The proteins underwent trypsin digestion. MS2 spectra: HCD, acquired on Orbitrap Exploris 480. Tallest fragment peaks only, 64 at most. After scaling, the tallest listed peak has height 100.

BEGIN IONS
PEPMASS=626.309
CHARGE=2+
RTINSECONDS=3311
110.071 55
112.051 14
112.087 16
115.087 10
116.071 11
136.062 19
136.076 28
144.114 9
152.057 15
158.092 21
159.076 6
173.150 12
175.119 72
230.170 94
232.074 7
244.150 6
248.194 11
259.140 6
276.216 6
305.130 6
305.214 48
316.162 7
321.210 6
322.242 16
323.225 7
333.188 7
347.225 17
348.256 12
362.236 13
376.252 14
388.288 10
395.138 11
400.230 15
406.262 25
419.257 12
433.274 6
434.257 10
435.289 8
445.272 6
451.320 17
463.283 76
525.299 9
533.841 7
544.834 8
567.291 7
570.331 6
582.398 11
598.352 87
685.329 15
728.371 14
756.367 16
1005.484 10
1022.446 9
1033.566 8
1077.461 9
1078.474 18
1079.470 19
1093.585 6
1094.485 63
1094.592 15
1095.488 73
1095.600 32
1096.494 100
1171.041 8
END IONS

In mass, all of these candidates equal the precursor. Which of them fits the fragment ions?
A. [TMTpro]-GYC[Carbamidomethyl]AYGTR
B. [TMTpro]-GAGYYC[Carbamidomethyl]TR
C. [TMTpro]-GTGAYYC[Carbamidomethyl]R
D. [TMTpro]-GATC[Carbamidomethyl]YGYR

Candidate A, [TMTpro]-GYC[Carbamidomethyl]AYGTR. Matched ions (b and y): 7 for A, 3 for B, 3 for C and 3 for D.

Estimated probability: 98%
Explained peaks:
imm. R-NH3	112.087
imm. Y	136.076
y1-NH3	158.092
y1	175.119
y2-NH3	259.140
intact tag	305.214
y3-NH3	316.162
y3	333.188
b1	362.236
b2	525.299
y5	567.291
b3	685.329
a4	728.371
b4	756.367